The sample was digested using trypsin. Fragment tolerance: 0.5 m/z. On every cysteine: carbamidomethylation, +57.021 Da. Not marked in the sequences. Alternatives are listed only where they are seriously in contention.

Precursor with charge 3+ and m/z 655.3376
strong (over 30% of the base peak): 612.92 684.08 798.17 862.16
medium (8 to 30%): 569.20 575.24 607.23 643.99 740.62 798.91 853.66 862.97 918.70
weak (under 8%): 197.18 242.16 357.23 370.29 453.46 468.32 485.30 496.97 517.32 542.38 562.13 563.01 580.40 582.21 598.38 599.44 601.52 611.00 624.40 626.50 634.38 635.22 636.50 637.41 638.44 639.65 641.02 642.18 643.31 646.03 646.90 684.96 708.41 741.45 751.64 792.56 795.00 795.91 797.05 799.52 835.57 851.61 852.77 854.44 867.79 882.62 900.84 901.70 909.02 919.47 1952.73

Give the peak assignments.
[(517.32, "y4+"), (792.56, "y6+"), (496.97, "y8++"), (626.50, "y10++"), (684.08, "y11++"), (740.62, "y12++"), (798.17, "y13++"), (862.16, "y14++"), (575.24, "y14+++"), (918.70, "y15++"), (612.92, "y15+++"), (636.50, "y16+++"), (242.16, "b3+"), (370.29, "b4+"), (485.30, "b5+"), (598.38, "b6+"), (569.20, "y14-H2O+++"), (468.32, "b5-NH3+"), (599.44, "b6+ M+1")]

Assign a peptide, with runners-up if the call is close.
#1 GALQDIDQMSLFKPLCK [almost certain]

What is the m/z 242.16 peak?
m/z 242.16 = b3+; the first 3 residues (GAL), charge 1+.

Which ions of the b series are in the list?
b3, b4, b5 and b6.